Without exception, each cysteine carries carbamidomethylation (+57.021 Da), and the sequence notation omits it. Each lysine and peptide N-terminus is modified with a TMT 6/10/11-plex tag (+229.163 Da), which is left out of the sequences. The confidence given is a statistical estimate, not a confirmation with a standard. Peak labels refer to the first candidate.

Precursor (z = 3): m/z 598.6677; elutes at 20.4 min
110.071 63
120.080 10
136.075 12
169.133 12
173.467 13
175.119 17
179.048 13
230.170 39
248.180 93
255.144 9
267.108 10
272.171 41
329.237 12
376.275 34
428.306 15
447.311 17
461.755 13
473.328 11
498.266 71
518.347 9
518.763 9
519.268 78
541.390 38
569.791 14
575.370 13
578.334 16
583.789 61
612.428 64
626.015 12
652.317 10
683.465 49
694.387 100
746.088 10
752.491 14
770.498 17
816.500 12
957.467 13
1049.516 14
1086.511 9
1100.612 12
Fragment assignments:
y1	175.119
cleaved tag	230.170
y2-NH3	255.144
y2	272.171
b1	329.237
b2	428.306
y4	498.266
b3	541.390
b4	612.428
b5	683.465
y6	694.387
b6-H2O	752.491
b6	770.498
b9	1100.612
Peptide candidates:
1. VVLAASTNDPVPEPR, probability 0.99
Modified residues: only the fixed ones
Elemental formula: C76[13C]4H133N20[15N]O25
Cleavages seen: 10 of 14
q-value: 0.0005
Organism: Chaetomium thermophilum
Observed mass: 1792.981 Da

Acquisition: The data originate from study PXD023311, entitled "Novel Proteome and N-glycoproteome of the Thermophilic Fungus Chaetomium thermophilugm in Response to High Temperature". Taxon: Thermochaetoides thermophila. Sample conditions: strain: CGMCC 3.17990; material: mycelium; medium: CCM medium; time: 3 days growth; temperature: 30, 50 and 55 °C mixed in one TMT set; fraction: 16. Protease for the digest: trypsin. Fragmentation by HCD; spectra measured on Q Exactive Plus.